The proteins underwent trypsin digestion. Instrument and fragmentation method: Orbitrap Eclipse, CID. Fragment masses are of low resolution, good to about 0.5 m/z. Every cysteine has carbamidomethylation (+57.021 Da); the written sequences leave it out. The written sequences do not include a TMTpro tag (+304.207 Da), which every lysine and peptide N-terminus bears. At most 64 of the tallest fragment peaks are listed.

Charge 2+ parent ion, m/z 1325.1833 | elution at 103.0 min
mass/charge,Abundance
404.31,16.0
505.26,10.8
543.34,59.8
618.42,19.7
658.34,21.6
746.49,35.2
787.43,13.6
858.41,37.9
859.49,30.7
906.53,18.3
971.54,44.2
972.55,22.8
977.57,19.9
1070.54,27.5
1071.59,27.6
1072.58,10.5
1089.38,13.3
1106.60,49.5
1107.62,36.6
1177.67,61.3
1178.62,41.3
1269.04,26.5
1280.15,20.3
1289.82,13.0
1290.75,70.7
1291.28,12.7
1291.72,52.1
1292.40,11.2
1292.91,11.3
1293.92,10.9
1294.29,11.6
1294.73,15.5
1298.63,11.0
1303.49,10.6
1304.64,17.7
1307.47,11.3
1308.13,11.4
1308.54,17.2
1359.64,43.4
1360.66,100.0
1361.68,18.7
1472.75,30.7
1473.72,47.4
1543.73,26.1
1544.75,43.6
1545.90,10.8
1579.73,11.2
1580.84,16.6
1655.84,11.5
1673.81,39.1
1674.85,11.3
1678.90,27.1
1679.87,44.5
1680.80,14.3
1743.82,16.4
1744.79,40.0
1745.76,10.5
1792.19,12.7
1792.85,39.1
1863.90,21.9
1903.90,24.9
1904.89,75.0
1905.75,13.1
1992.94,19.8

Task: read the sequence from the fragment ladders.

Precursor m/z = 1325.1833, charge = 2+, neutral mass = 2648.352 Da.

y series (read from the C-terminus; start 19.018, water plus a proton):
y(n) 543.34: +524.32 = unidentified residues
y(n) 658.34: +115.00 = D
y(n) 787.43: +129.09 = E
y(n) 858.41: +70.98 = A
y(n) 971.54: +113.13 = L/I
y(n) 1070.54: +99.00 = V
y(n) 1359.64: +289.10 = possibly C(+57.02) + E (order not shown)
y(n) 1472.75: +113.11 = L/I
y(n) 1543.73: +70.98 = A
y(n) 1743.82: +200.09 = possibly A + E, or L/I + S, or T + V (order not shown)
y(n) 1903.90: +160.08 = C(+57.02)
The whole peptide (MH+) lies 745.46 above the last y ion, matching unidentified residues

b ions read from the N-terminal end; the starting point is a proton (1.007):
b1 404.31: +403.30 = V with the terminal +304.21
b2 505.26: +100.95 = T
b3 618.42: +113.16 = L/I
b4 746.49: +128.07 = Q
b5 906.53: +160.04 = C(+57.02)
b6 977.57: +71.04 = A
b7 1106.60: +129.03 = E
b8 1177.67: +71.07 = A
b9 1290.75: +113.08 = L/I
b11 1579.73: +288.98 = possibly C(+57.02) + E (order not shown)
b12 1678.90: +99.17 = V

Combined: VTLQCAEAL{288.98}VLAED{524.32}. These steps give only the mass of each gap. L stands for leucine or isoleucine, which have the same mass.

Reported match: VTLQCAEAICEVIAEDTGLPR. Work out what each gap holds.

C[Carbamidomethyl]E accounts for the 288.98 gap (calc. 289.073).
TGLPR accounts for the 524.32 gap (calc. 524.307).
Calculated mass 2648.347 Da; observed 2648.352 Da.

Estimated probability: 99%
What each peak is: 404.31 [b1] | 505.26 [b2] | 543.34 [y5] | 618.42 [b3] | 658.34 [y6] | 746.49 [b4] | 787.43 [y7] | 858.41 [y8] | 906.53 [b5] | 971.54 [y9] | 972.55 [y9+i] | 977.57 [b6] | 1070.54 [y10] | 1106.60 [b7] | 1107.62 [b7+i] | 1177.67 [b8] | 1178.62 [b8+i] | 1290.75 [b9] | 1359.64 [y12] | 1472.75 [y13] | 1543.73 [y14] | 1579.73 [b11] | 1655.84 [y15-NH3] | 1678.90 [b12] | 1743.82 [y16] | 1903.90 [y17]